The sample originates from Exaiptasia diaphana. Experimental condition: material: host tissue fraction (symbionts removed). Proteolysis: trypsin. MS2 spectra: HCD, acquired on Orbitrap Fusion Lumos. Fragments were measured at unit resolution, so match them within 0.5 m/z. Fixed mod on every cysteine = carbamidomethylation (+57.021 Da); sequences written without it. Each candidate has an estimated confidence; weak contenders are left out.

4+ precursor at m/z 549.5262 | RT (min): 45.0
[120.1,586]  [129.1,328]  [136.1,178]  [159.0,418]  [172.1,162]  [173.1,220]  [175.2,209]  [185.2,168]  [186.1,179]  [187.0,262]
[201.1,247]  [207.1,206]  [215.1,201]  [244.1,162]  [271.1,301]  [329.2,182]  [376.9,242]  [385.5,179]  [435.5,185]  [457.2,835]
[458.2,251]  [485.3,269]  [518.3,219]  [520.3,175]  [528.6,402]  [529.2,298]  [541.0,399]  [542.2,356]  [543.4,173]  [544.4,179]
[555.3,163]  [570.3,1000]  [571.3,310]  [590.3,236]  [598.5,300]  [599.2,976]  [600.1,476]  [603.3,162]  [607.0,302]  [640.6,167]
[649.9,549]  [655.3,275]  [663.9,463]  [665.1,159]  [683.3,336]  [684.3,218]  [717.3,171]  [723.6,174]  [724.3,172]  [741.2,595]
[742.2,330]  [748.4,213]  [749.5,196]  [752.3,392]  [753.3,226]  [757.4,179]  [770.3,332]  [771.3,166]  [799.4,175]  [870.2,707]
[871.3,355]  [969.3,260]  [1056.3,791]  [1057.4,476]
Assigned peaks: 555.3 = y4, 741.2 = y6 +GE, 870.2 = y7 +E, 969.3 = y8 +V, 485.3 = y8^2, 1056.3 = y9 +S, 528.6 = y9^2, 607.0 = y11^2 +GV, 663.9 = y12^2 +N, 457.2 = b4, 683.3 = b6 +LL, 770.3 = b7 +S, 752.3 = b7-18, 129.1 = a1, 435.5 = y7^2 or b8^2, 570.3 = b11^2 or b5, 458.2 = b4 M+1, 742.2 = y6 M+1, 753.3 = b7-18 M+1, 771.3 = b7 M+1, 871.3 = y7 M+1, 1057.4 = y9 M+1
Candidate peptides: {"RGDQLLSVNGVSVEGENHER": "99%"}
Mods: none
Formula: C89H147N31O34
Error: +1.4 ppm
Bonds covered: 10 of 19
Organism: Exaiptasia diaphana